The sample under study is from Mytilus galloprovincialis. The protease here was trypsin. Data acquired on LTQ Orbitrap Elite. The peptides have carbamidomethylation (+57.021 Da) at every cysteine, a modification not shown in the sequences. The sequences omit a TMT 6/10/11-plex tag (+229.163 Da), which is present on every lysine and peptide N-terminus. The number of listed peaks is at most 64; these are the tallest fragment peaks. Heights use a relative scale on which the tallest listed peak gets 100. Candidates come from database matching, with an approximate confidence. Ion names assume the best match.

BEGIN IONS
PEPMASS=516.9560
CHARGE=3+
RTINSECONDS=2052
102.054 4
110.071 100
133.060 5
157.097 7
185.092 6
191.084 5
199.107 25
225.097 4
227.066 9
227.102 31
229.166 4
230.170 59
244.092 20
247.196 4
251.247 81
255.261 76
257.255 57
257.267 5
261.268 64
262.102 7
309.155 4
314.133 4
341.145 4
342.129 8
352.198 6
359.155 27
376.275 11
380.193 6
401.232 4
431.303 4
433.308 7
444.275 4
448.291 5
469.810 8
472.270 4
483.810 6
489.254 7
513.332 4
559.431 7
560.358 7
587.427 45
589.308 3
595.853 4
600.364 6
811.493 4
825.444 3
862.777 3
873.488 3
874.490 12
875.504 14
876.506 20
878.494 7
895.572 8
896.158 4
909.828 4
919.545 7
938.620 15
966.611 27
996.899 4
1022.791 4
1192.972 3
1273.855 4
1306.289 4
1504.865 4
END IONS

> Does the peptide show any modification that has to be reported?
No, none to report.

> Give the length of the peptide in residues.
The peptide is 11 residues long.

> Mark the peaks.
133.060 y_1 +N; 262.102 y_2 +E; 359.155 y_3 +P; 587.427 b_1 +K; 895.572 b_5; 448.291 b_5^2; 966.611 b_6 +A; 483.810 b_6^2; 595.853 b_8^2 +HS; 244.092 y_2-H2O; 341.145 y_3-H2O; 342.129 y_3-NH3; 559.431 a_1; 938.620 a_6; 309.155 internal PGPG; 314.133 internal SPE; 380.193 internal PGPGA; 102.054 imm. E; 110.071 imm. H; 230.170 whole tag

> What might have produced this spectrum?
KPGPGAHSPEN
Est. probability: 0.99